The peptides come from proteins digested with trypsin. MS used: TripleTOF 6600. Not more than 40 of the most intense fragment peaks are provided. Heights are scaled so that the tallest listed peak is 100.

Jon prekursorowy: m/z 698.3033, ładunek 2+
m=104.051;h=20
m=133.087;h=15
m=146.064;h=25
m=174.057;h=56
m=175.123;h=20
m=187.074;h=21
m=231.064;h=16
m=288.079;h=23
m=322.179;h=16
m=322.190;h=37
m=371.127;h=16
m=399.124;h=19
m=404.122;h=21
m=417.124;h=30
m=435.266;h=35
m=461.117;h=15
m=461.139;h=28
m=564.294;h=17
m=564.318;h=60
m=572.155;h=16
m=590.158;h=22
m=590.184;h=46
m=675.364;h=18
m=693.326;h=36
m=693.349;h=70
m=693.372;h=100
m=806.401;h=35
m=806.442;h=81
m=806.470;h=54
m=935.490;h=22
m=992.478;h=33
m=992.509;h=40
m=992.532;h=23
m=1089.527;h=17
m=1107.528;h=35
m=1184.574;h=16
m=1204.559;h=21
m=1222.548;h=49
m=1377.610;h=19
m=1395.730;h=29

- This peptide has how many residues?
  The peptide has 11 residues.

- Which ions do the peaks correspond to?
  [(104.051, "immonium M"), (146.064, "a1+"), (174.057, "b1+"), (187.074, "internal GE"), (322.190, "y2+"), (417.124, "internal DDGE"), (435.266, "y3+"), (461.139, "b4+"), (564.318, "y4+"), (572.155, "b5-H2O+"), (590.184, "b5+"), (693.349, "y5+"), (806.442, "y6+"), (935.490, "y7+"), (992.509, "y8+"), (1089.527, "y9-H2O+"), (1107.528, "y9+"), (1204.559, "y10-H2O+"), (1222.548, "y10+")]

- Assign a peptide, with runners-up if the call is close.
  [Acetyl]-MDDGEIEELFR
Confidence: 99%
Could also be: none in contention

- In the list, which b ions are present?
  b1, b4 and b5.

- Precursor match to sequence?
  Compared with the calculated m/z (698.3085), the error amounts to -7.4 ppm.

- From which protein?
  EF hand (X801_07012, A0A1S8WS52), residues 1 to 11.